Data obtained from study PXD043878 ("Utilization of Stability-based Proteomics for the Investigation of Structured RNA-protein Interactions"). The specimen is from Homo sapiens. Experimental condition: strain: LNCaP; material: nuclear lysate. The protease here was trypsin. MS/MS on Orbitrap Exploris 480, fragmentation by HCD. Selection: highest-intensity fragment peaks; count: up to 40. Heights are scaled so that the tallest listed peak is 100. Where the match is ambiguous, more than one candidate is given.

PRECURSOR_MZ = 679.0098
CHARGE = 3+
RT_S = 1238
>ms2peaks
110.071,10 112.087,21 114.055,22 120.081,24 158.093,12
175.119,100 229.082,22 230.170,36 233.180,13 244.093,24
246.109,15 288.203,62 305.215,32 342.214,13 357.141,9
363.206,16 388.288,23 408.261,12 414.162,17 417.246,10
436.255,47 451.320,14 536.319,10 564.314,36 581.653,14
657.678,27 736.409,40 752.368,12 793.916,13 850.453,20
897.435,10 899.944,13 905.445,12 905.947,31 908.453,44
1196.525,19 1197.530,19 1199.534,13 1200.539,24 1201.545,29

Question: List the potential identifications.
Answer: [Acetyl]-ADQGEK[TMTpro]ENPM[Oxidation]RELR (0.99)

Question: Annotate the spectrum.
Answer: 112.087 is Imm-R-17; 114.055 is b1; 158.093 is y1-17; 175.119 is y1; 229.082 is b2; 288.203 is y2; 305.215 is whole tag; 357.141 is b3; 414.162 is b4; 417.246 is y3; 657.678 is p-64(3+)

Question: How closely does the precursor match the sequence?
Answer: With a calculated m/z of 679.0114, the error comes to -2.4 ppm.